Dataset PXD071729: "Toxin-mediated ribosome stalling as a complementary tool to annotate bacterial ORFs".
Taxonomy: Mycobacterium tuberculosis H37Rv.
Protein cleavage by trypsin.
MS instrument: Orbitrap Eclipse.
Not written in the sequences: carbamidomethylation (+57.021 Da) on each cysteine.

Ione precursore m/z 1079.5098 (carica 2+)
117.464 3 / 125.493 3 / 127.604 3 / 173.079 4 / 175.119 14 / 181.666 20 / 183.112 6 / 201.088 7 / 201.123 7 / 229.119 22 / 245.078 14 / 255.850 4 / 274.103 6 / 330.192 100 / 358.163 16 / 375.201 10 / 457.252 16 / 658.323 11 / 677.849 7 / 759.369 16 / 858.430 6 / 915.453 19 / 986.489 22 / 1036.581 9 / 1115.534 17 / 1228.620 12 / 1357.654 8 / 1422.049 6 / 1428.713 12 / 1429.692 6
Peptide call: IDEVSGEAELEAGVTGPEAER
Conf.: confident
PTMs: none
Molecular formula: C89H144N24O38
Matched intensity: 54%
Bonds covered: 13 of 20
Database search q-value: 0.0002
Protein: Possible flavoprotein (Rv2251, L0TBR2)
Residues: 109-129
Interpreted peaks:
175.12  y1+
375.20  y3+
658.32  y6+
759.37  y7+
858.43  y8+
915.45  y9+
986.49  y10+
1115.53  y11+
1228.62  y12+
1357.65  y13+
1428.71  y14+
229.12  b2+
358.16  b3+
201.12  a2+
201.09  int EA
245.08  int DE
274.10  int SGE